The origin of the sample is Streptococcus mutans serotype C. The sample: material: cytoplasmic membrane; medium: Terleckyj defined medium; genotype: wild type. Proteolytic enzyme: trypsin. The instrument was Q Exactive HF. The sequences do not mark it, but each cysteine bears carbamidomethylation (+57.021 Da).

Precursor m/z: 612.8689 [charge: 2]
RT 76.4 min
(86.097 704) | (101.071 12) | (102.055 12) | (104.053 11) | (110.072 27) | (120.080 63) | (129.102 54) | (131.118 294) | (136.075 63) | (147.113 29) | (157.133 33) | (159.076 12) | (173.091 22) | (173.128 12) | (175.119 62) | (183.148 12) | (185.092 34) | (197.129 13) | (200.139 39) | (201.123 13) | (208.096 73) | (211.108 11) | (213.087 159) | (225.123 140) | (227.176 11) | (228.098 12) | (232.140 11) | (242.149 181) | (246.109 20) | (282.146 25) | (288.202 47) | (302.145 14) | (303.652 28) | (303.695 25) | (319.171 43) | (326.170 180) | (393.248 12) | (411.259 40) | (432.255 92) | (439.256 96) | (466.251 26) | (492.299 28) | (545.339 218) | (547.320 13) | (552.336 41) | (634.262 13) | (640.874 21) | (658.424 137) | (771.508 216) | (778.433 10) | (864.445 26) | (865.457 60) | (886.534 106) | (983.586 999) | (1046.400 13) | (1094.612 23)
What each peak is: 175.119: y1, 232.140: y2, 319.171: y3, 432.255: y4, 545.339: y5, 658.424: y6, 771.508: y7, 886.534: y8, 983.586: y9, 492.299: y9++, 242.149: b2, 302.145: y3-NH3, 1094.612: y10-NH3, 547.320: y10-H2O++, 225.123: b2-NH3, 173.128: int. IS-CO, 185.092: int. PD-CO, 201.123: int. IS, 213.087: int. PD, 227.176: int. LI, 326.170: int. PDL, 439.256: int. PDLI, 552.336: int. PDLII, 86.097: immonium L/I, 101.071: immonium Q
Sequence: LQPDLIIISGR
Estimated probability: 99%
Modifications: none | Molecular formula: C55H97N15O16 | Bond coverage: 9 of 10